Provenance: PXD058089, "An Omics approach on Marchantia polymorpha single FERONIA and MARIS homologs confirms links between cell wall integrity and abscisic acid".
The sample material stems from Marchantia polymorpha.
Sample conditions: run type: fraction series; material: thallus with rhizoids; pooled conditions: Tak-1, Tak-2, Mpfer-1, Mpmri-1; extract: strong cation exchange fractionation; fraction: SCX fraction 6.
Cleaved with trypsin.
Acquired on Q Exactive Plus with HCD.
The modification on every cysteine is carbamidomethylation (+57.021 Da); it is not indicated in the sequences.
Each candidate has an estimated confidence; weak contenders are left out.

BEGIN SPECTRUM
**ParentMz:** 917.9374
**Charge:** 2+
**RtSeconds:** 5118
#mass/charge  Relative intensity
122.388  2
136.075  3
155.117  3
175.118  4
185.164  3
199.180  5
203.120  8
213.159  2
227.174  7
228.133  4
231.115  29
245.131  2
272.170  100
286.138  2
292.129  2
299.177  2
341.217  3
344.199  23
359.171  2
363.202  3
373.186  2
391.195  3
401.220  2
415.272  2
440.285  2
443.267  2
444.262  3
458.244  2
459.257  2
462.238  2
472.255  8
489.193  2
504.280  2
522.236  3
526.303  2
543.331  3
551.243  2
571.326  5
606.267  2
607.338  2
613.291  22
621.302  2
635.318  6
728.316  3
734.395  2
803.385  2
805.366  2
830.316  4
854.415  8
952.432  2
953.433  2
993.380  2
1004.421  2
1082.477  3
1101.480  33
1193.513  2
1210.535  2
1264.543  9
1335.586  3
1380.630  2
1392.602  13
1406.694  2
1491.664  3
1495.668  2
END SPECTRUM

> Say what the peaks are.
y1 +R: 175.118
y2 +P: 272.170
y5 +PED: 613.291
y6 +D: 728.316
y8 +FE: 1004.421
y9 +P: 1101.480
y9 2+: 551.243
y10 +Y: 1264.543
y11 +A: 1335.586
y12 +G: 1392.602
y13 +V: 1491.664
b2 +VM: 231.115
b3 +L: 344.199
b4 +V: 443.267
b6 +GA: 571.326
a2: 203.120
a4: 415.272
a6: 543.331
internal-LV-CO: 185.164
internal-LV: 213.159
internal-VGA: 228.133
internal-ML: 245.131
internal-GAY: 292.129
internal-LVGA: 341.217
internal-VGAY: 391.195
internal-MLVG: 401.220
internal-PFED: 489.193
Imm-Y: 136.075

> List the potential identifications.
VMLVGAYPFEDPEDPR
Probability correct: 0.99
Other contenders: nothing close

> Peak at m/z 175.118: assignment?
Peak at m/z 175.118, assigned y1: the last residue (R), charge 1+.